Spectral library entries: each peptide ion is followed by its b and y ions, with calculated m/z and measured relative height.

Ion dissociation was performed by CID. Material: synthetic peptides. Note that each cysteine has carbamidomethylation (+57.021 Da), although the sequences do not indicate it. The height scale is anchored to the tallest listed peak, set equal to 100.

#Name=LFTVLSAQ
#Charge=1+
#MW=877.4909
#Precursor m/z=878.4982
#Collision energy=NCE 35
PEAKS
(418.230,21.0) y4,(461.276,11.3) b4,(517.298,12.9) y5,(574.360,30.6) b5,(618.346,21.0) y6,(661.392,30.6) b6
(732.429,100.0) b7,(765.414,17.7) y7
$$$$

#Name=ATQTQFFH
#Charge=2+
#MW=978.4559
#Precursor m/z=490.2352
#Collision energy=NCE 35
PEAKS
(156.077,5.0) y1,(173.092,9.0) b2,(301.151,6.0) b3,(303.145,14.0) y2,(402.198,16.0) b4,(404.193,100.0) y6²⁺
(450.214,51.0) y3,(454.717,20.0) y7²⁺,(530.257,17.0) b5,(578.272,23.0) y4,(677.325,7.0) b6,(679.320,65.0) y5
(807.378,35.0) y6,(824.394,3.0) b7
$$$$

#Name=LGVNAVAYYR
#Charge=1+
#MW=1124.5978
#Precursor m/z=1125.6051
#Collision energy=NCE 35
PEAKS
(338.182,13.9) y2,(384.224,17.7) b4,(455.261,54.4) b5,(501.246,26.6) y3,(554.330,32.9) b6,(572.283,67.1) y4
(625.367,36.7) b7,(671.351,59.5) y5,(742.388,100.0) y6,(788.430,41.8) b8,(856.431,34.2) y7,(951.493,24.0) b9
(955.500,41.8) y8,(1012.521,20.3) y9
$$$$

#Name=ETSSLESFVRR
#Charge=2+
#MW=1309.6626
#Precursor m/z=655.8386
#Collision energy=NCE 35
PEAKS
(332.698,6.0) y5²⁺,(453.761,3.0) y7²⁺,(497.277,3.0) y8²⁺,(540.793,4.0) y9²⁺,(577.357,1.0) y4,(591.317,29.0) y10²⁺
(647.288,100.0) b6,(664.389,5.0) y5,(793.432,1.0) y6,(1136.558,7.0) b10
$$$$

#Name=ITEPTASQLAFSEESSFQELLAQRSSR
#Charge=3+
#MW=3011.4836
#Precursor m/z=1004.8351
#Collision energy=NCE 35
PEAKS
(613.319,1.5) b6,(711.378,3.1) y12²⁺,(754.894,4.6) y13²⁺,(819.416,4.6) y14²⁺,(828.410,1.5) b8,(883.937,9.2) y15²⁺
(927.453,27.7) y16²⁺,(941.494,3.1) b9,(1036.506,44.6) y18²⁺,(1093.048,27.7) y19²⁺,(1157.077,18.5) y20²⁺,(1159.599,1.5) b11
(1200.593,47.7) y21²⁺,(1236.112,15.4) y22²⁺,(1286.635,7.7) y23²⁺,(1335.162,100.0) y24²⁺,(1399.683,16.9) y25²⁺,(1450.207,3.1) y26²⁺
$$$$

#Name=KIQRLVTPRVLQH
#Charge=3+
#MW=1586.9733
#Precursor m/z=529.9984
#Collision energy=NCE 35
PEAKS
(156.077,5.0) y1,(468.803,1.0) b8²⁺,(546.854,1.0) b9²⁺,(596.388,2.0) b10²⁺,(639.430,1.0) b5,(652.930,8.0) b11²⁺
(673.904,3.0) y11²⁺,(716.959,100.0) b12²⁺,(730.446,10.0) y12²⁺,(749.442,2.0) y6
$$$$

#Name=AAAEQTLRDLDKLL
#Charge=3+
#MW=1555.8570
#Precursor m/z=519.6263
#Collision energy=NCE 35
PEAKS
(214.119,2.0) b3,(343.161,2.0) b4,(373.281,1.0) y3,(421.230,6.0) b8²⁺,(436.764,3.0) y7²⁺,(471.220,1.0) b5
(478.743,4.0) b9²⁺,(488.308,6.0) y4,(493.306,6.0) y8²⁺,(535.285,3.0) b10²⁺,(543.830,5.0) y9²⁺,(601.392,1.0) y5
(607.859,21.0) y10²⁺,(656.846,2.0) b12²⁺,(672.380,18.0) y11²⁺,(685.352,1.0) b7,(707.899,100.0) y12²⁺,(713.388,16.0) b13²⁺
(716.419,5.0) y6,(743.417,7.0) y13²⁺
$$$$

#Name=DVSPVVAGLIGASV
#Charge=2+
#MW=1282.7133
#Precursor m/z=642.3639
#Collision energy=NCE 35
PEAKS
(205.118,4.0) y2,(215.103,1.0) b2,(302.135,5.0) b3,(333.177,8.0) y4,(446.261,13.0) y5,(498.256,15.0) b5
(559.345,4.0) y6,(597.324,77.0) b6,(616.366,66.0) y7,(668.361,53.0) b7,(687.404,100.0) y8,(725.383,3.0) b8
(786.472,25.0) y9,(838.467,15.0) b9,(951.551,22.0) b10,(982.593,12.0) y11,(1008.572,2.0) b11,(1069.625,2.0) y12
(1079.609,12.0) b12,(1166.642,3.0) b13
$$$$

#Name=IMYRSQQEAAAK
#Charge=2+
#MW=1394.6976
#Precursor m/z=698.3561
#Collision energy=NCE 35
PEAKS
(218.150,17.0) y2,(245.132,4.0) b2,(289.187,21.0) y3,(360.224,39.0) y4,(408.195,1.0) b3,(454.226,6.0) b7²⁺
(489.267,17.0) y5,(494.762,5.0) y9²⁺,(518.748,27.0) b8²⁺,(554.266,36.0) b9²⁺,(564.296,16.0) b4,(576.294,25.0) y10²⁺
(589.785,15.0) b10²⁺,(617.325,8.0) y6,(625.303,9.0) b11²⁺,(641.814,18.0) y11²⁺,(651.328,5.0) b5,(745.384,5.0) y7
(779.387,20.0) b6,(832.416,21.0) y8,(907.445,24.0) b7,(988.517,4.0) y9,(1036.488,70.0) b8,(1107.525,51.0) b9
(1151.580,14.0) y10,(1178.562,89.0) b10,(1249.599,100.0) b11
$$$$

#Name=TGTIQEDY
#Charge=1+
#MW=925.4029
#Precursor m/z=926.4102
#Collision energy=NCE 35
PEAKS
(297.108,2.0) y2,(373.208,9.0) b4,(426.151,1.0) y3,(501.267,15.0) b5,(554.209,32.0) y4,(630.309,26.0) b6
(667.293,9.0) y5,(745.336,100.0) b7,(768.341,5.0) y6
$$$$